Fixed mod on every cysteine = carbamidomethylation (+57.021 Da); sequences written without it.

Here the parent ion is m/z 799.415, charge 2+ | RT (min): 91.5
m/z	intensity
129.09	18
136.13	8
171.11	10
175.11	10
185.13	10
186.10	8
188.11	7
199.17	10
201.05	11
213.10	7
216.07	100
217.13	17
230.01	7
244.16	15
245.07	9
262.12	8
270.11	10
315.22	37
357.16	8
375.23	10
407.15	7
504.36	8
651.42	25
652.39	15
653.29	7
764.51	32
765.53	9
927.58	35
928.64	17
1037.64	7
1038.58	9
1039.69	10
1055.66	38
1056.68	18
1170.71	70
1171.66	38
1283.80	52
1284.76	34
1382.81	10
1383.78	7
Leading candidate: TNVLDQYIFELSR
Confidence: 99%
PTMs: none
Chemical formula: C72H112N18O23
Matched intensity: 80%
Specificity: one end was not made by the enzyme
Residues the ladder does not order: T1-N2
Fragment assignments: b2 = 216.07, y9 = 1170.71, y10 = 1283.80, y8 = 1055.66, y9 isotope = 1171.66, b3 = 315.22, y7 = 927.58, y10 isotope = 1284.76, y6 = 764.51, y5 = 651.42, y8 isotope = 1056.68, y7 isotope = 928.64, y2-18 = 244.16, y11 = 1382.81, b2-17 = 199.17, y3 = 375.23, y1 = 175.11, y6 isotope = 765.53, y8-17 = 1038.58, y2 = 262.12, imm(Y) = 136.13, y4 = 504.36, y8-18 = 1037.64, y11 isotope = 1383.78, a2 = 188.11

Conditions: Digest: trypsin. Method used for fragmentation: HCD. Fragment m/z values are accurate only to about 0.5.